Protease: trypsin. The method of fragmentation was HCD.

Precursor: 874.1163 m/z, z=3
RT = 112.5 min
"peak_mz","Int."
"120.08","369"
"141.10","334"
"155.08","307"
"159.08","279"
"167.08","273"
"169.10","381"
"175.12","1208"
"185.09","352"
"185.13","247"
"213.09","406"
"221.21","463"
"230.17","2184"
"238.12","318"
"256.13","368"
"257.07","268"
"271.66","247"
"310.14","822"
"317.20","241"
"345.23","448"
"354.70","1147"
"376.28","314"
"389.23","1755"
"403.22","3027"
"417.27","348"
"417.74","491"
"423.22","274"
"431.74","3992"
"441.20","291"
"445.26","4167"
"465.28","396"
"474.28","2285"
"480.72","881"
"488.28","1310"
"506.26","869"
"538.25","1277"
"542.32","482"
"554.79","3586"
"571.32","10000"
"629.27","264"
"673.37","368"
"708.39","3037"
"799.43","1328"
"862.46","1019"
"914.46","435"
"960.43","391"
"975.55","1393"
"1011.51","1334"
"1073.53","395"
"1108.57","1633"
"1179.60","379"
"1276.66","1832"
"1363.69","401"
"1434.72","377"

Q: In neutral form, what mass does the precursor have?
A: 2619.327 Da = 3 × (m/z − 1.00728).

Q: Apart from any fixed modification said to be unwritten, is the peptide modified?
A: Yes, it carries a TMT 6/10/11-plex tag on the N-terminus and phosphorylation on S5.

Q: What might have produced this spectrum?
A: [TMT6plex]-SQPPS[Phospho]PGLIASPAPPDLDPEAVR
Reliability: 0.99

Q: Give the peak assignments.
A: 141.10 (int PA-CO) | 155.08 (int PG) | 159.08 (int AS) | 167.08 (int SP-H2O) | 169.10 (int PA) | 175.12 (y1+) | 185.09 (int SP) | 185.13 (int IA) | 213.09 (int PD) | 230.17 (intact tag) | 238.12 (int ASP-H2O) | 256.13 (int ASP) | 310.14 (int PPD) | 317.20 (b1+) | 345.23 (y3+) | 417.27 (a2+) | 423.22 (int PPDL) | 441.20 (int PDLD) | 445.26 (b2+) | 506.26 (y9++) | 538.25 (int PPDLD) | 542.32 (b3+) | 554.79 (y10++) | 571.32 (y5+) | 629.27 (int PPS[Phospho]PGL) | 708.39 (b5-H3PO4+) | 799.43 (y7+) | 862.46 (b7-H3PO4+) | 914.46 (y8+) | 960.43 (b7+) | 975.55 (b8-H3PO4+) | 1011.51 (y9+) | 1073.53 (b8+) | 1108.57 (y10+) | 1179.60 (y11+) | 1276.66 (y12+) | 1363.69 (y13+) | 1434.72 (y14+)